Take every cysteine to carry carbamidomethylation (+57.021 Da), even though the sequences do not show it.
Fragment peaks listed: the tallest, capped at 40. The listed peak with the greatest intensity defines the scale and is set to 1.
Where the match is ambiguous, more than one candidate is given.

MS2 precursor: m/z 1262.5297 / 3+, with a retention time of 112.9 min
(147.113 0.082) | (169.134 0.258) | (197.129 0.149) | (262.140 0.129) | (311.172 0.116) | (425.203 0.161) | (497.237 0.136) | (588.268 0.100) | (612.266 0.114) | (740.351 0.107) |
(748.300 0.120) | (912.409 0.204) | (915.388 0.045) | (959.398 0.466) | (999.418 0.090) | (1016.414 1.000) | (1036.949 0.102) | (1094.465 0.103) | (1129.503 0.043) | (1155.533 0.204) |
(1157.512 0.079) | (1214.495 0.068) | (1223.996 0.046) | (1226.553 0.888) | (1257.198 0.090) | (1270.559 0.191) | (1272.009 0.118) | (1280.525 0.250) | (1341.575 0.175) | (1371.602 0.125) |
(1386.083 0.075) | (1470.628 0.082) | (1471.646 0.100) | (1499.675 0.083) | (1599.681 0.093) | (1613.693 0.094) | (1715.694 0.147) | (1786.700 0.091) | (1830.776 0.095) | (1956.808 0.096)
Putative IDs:
1. PVNGEDKGDSGVDTQNSEGNADEEDPLGPNCYYDK - very high
Molecular formula: C154H229N43O67S
Calculated monoisotopic mass: 3784.5555 Da
Mass error: +3.1 ppm
Matched intensity: 86%
Backbone bonds with an ion: 24 of 34
Protein: Protein LSM14 homolog A (LSM14A, Q8ND56)
Location: 331-365
Matched peaks: y8 at 1016.414 | y10 at 1226.553 | y7 at 959.398 | a2 at 169.134 | b25²⁺ at 1280.525 | b9 at 912.409 | b12 at 1155.533 | b13 at 1270.559 | y11 at 1341.575 | y3 at 425.203 | b2 at 197.129 | b5 at 497.237 | y2 at 262.140 | b14 at 1371.602 | y5 at 748.300 | b25-NH3²⁺ at 1272.009 | b3 at 311.172 | b6 at 612.266 | b7 at 740.351 | y4 at 588.268 | y17 at 1956.808 | b16 at 1613.693 | y13 at 1599.681 | y33-NH3²⁺ at 1786.700 | b15 at 1499.675 | y12 at 1470.628 | y1 at 147.113 | b24-NH3²⁺ at 1214.495 | b18²⁺ at 915.388 | y9 at 1129.503

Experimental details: The sample derives from Homo sapiens. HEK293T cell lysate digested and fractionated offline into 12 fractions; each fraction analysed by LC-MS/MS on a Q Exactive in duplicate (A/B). Sample details: strain: HEK293T; material: cells; method: Q Exactive, data-dependent MS/MS. Peptides were generated by digestion with trypsin. For these spectra the fragmentation method was HCD.